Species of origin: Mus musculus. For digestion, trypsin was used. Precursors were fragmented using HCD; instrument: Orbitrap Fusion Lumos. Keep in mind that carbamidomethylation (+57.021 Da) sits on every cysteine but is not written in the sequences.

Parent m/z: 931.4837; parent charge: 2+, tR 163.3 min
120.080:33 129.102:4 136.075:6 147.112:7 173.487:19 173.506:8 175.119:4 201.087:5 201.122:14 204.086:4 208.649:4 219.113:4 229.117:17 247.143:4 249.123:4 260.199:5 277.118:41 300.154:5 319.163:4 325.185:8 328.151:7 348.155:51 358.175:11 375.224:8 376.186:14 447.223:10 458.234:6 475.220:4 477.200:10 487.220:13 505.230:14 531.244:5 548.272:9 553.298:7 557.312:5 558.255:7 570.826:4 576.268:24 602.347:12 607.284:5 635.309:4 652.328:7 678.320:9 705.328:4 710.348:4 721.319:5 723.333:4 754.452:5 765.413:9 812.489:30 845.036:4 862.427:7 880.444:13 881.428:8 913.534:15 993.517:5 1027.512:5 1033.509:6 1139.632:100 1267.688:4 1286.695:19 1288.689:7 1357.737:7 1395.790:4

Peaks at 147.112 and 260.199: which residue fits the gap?
The gap comes to 113.087. The residue that fits is leucine or isoleucine (L/I), residue mass 113.084.

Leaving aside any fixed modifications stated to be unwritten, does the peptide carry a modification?
No, none to report.

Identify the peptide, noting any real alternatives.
{"EVFEAFPETPINIDIK": 0.99}

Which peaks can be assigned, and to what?
147.112 y1 | 260.199 y2 | 375.224 y3 | 602.347 y5 | 812.489 y7 | 913.534 y8 | 1139.632 y10 | 1286.695 y11 | 1357.737 y12 | 229.117 b2 | 376.186 b3 | 505.230 b4 | 576.268 b5 | 723.333 b6 | 129.102 y1-H2O | 358.175 b3-H2O | 487.220 b4-H2O | 558.255 b5-H2O | 705.328 b6-H2O | 201.122 a2 | 548.272 a5 | 201.087 internal EA | 219.113 internal AF | 247.143 internal VF | 249.123 internal FE-CO | 277.118 internal FE | 325.185 internal PIN | 328.151 internal PET | 348.155 internal FEA | 447.223 internal VFEA | 475.220 internal FPET | 553.298 internal PINID | 652.328 internal PETPIN | 120.080 immonium F